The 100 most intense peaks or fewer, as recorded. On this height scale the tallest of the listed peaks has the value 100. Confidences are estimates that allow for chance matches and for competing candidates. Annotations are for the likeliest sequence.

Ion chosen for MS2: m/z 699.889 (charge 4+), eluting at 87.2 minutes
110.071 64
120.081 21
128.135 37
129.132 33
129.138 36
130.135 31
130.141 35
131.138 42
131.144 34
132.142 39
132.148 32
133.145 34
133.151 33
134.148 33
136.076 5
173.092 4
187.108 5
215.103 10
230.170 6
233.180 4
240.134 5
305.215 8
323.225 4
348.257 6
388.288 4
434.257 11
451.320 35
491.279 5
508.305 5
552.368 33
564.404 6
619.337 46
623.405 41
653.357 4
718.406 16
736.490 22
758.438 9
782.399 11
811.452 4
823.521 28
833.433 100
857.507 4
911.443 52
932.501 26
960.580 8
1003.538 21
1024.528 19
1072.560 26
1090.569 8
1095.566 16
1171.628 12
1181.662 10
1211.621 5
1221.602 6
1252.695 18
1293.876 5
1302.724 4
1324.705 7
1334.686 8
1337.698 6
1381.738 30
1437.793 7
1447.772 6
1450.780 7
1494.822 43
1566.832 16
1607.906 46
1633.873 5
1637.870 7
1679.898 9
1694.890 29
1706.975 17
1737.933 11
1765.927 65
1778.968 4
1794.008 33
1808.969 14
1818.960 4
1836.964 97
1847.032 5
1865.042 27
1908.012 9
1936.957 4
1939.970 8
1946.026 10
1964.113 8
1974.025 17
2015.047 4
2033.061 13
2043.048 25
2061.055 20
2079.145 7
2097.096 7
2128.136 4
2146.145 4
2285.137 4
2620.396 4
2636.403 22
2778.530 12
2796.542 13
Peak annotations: 451.320 [y1], 552.368 [y2], 623.405 [y3], 736.490 [y4], 823.521 [y5], 960.580 [y6], 1381.738 [y11], 1494.822 [y12], 1607.906 [y13], 1706.975 [y14], 1794.008 [y15], 1865.042 [y16], 1964.113 [y17], 2079.145 [y18], 434.257 [b1], 491.279 [b2], 619.337 [b3], 718.406 [b4], 833.433 [b5], 932.501 [b6], 1003.538 [b7], 1090.569 [b8], 1302.724 [b10], 1566.832 [b12], 1637.870 [b13], 1694.890 [b14], 1765.927 [b15], 1836.964 [b16], 1974.025 [b17], 2061.055 [b18], 1847.032 [y16-H2O], 1072.560 [b8-H2O], 1171.628 [b9-H2O], 1818.960 [b16-H2O], 2043.048 [b18-H2O], 1737.933 [a15], 1808.969 [a16], 1946.026 [a17], 2033.061 [a18], 2796.542 [prec], 173.092 [int AT], 187.108 [int SV], 215.103 [int VD], 110.071 [H immonium], 305.215 [whole tag], 128.135 [reporter], 129.132 [reporter], 129.138 [reporter], 130.135 [reporter], 130.141 [reporter], 131.138 [reporter], 131.144 [reporter], 132.142 [reporter], 132.148 [reporter], 133.145 [reporter], 133.151 [reporter], 134.148 [reporter]
What it could be:
1. (tmtpro)-EGQVDVASVLLEAGAAHSLATK(tmtpro), carrying a sodium ion in place of a proton (+21.982 Da) at an undetermined site (90%)

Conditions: Sampled organism(s): Rattus norvegicus. Recorded for this sample: material: hippocampus; time: aged (70 weeks old at start); tmt mix: ethanol gavage and water gavage rats; fraction: 4. The proteins had been digested by trypsin. Recorded on Q Exactive HF.